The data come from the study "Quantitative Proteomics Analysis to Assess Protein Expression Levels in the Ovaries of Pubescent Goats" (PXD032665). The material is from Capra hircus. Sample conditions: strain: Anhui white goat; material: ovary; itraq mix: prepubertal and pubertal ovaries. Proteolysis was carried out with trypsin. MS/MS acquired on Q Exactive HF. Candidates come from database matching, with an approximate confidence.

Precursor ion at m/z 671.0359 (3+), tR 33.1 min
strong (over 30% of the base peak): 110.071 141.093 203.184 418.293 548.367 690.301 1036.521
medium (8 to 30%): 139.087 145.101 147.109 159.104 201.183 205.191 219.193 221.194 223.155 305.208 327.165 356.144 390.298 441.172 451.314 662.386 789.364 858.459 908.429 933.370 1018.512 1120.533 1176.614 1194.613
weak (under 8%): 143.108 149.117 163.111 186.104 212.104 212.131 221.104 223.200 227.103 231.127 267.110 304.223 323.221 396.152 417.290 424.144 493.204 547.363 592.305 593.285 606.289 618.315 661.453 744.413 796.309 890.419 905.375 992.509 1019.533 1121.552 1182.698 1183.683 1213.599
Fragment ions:
  110.071 H immonium
  305.208 cleaved tag
  356.144 internal-PEE
  390.298 a1
  418.293 b1
  441.172 internal-PNDN
  451.314 y1
  493.204 internal-PEEH
  548.367 y2
  661.453 y3
  744.413 b4
  858.459 b5
  1213.599 b8
Proposed sequence: [iTRAQ8plex]-IPNDNPEEHIPK[iTRAQ8plex] - 0.99
Molecular formula: C75[13C]14H143N23[15N]2O27
Monoisotopic mass: 2010.0996 Da
Precursor error: -6.8 ppm
Bond coverage: 7 of 11
Source protein: Activity-dependent neuroprotector homeobox protein (ADNP, A0A452G9V2)
Position in protein: 903-914
Precursor neutral mass: 2010.086 Da
Order not shown by the fragments: P2-D4, P6-E8